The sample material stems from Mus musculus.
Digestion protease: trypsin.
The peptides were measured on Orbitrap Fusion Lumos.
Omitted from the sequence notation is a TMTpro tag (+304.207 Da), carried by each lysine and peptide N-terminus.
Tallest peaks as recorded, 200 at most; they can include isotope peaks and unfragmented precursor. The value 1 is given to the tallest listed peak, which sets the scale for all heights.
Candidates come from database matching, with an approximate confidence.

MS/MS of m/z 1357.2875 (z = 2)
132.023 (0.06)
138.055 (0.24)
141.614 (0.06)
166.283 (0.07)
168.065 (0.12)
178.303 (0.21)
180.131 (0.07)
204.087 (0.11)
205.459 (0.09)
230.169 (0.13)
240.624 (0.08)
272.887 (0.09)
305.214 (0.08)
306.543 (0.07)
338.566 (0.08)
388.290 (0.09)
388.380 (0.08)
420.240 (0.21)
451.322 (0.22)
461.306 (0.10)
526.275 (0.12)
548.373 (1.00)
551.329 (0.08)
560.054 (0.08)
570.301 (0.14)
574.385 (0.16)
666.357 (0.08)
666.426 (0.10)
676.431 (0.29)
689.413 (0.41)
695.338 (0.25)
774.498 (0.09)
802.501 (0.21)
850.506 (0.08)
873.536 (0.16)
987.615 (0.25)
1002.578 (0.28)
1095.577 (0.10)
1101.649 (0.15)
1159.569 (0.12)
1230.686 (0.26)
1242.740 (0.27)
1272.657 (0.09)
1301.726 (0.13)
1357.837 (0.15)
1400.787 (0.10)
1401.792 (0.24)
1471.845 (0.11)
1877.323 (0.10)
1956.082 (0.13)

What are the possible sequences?
GVIDLAEVEAVAPGTPTIGAPK (secure, 99%)

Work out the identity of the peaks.
305.21 intact tag; 451.32 y1; 461.31 b2; 548.37 y2; 574.39 b3; 676.43 y4; 689.41 b4; 802.50 b5; 873.54 b6; 987.62 y7; 1002.58 b7; 1101.65 b8; 1230.69 b9; 1242.74 y10; 1301.73 b10; 1400.79 b11; 1471.85 b12

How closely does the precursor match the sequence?
Theoretical m/z = 1357.2852, thus error = +1.7 ppm.

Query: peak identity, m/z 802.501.
The peak at m/z 802.501 is assigned to b5, which represents the first 5 residues (GVIDL), charge 1+.